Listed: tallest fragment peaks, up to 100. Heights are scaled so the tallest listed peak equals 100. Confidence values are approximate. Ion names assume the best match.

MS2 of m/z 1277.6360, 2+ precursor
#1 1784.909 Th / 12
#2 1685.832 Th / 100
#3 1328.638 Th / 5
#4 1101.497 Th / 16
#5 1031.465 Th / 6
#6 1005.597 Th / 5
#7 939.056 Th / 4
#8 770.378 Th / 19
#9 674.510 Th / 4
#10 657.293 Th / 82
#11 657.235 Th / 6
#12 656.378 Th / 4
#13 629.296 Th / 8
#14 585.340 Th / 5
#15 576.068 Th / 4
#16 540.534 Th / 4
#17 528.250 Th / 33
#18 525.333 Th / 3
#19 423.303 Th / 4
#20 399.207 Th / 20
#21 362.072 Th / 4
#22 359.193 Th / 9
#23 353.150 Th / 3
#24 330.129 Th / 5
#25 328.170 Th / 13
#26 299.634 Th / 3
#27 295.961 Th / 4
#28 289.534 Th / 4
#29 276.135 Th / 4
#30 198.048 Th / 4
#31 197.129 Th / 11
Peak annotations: 359.193 = y3 +PDK | 1101.497 = y10 | 1328.638 = y12 +QV | 1685.832 = y15 +PLF | 1784.909 = y16 +V | 197.129 = b2 +[+26.0157]-IG | 328.170 = b3 +M | 399.207 = b4 +A | 528.250 = b5 +E | 657.293 = b6 +E | 770.378 = b7 +I | 629.296 = a6 | 276.135 = internal-FQ | 330.129 = internal-AEE | 585.340 = internal-PLFQV | 656.378 = internal-PLFQVA
Suggested sequence: [+26.0157]-IGMAEEIVPLFQVAWNDAANPDK (confidence 0.40); alternatively something unlisted (confidence 0.60)
Precursor neutral mass: 2553.257 Da

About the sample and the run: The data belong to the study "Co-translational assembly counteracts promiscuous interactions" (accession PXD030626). Sample from Saccharomyces cerevisiae. Recorded for this sample: material: affinity pull-down eluate. Cleaved with trypsin. The mass spectrometer used for acquisition was Orbitrap Fusion Lumos. Note that fragments of known charge are reported as if singly charged.